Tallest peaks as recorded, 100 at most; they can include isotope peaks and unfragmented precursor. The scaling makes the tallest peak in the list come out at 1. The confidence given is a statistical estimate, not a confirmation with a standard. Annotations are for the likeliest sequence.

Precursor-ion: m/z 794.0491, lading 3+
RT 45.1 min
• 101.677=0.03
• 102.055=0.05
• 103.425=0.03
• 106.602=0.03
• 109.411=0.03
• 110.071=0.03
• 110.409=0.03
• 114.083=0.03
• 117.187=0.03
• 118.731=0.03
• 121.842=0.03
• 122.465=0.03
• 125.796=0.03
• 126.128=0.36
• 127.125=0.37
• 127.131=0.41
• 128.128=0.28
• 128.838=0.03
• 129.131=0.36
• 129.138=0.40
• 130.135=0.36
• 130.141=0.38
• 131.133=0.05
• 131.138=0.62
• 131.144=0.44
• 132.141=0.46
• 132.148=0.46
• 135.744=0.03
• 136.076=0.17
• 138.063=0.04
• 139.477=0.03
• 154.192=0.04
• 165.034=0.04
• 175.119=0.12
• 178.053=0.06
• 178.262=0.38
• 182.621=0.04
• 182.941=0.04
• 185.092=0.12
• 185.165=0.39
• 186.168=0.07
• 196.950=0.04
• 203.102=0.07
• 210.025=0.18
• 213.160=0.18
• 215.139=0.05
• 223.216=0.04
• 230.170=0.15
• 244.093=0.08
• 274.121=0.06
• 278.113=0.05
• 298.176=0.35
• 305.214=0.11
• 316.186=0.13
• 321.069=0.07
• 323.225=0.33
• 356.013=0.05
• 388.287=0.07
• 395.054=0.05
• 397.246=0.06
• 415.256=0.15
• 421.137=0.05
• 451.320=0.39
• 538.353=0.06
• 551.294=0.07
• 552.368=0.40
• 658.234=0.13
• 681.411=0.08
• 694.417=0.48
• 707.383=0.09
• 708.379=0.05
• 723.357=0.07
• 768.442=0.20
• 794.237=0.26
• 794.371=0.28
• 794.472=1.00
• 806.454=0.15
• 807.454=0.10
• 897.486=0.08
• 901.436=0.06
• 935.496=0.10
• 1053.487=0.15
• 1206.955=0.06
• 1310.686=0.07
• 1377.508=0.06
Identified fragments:
mz,ion
102.055,immonium E
126.128,reporter
127.125,reporter
127.131,reporter
128.128,reporter
129.131,reporter
129.138,reporter
130.135,reporter
130.141,reporter
131.133,reporter
131.138,reporter
131.144,reporter
132.141,reporter
132.148,reporter
136.076,immonium Y
185.092,b2-H2O
203.102,b2
298.176,b3-H2O
305.214,intact tag
316.186,b3
397.246,b4-H2O
415.256,b4
451.320,y1
552.368,y2
681.411,y3
723.357,y10(2+)
768.442,y4
897.486,y5
Potential peptides:
- TTIVIC[+57.0215]C[+57.0215]SPSSYNESETK[+304.2071]	near certain
Chemical formula: C93[13C]7H163N23[15N]2O37S2
Monoisotopic mass: 2379.1259 Da
Precursor error: -0.2 ppm
Bond coverage: 9 of 17
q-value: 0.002
Observed mass: 2379.125 Da

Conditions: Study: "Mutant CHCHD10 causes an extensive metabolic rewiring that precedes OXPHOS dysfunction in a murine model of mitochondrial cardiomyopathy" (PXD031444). The sample analysed here came from Mus musculus. Conditions of this sample: material: heart. The protein sample was treated with trypsin for digestion. Acquisition details: instrument Orbitrap Fusion Lumos, fragmentation HCD.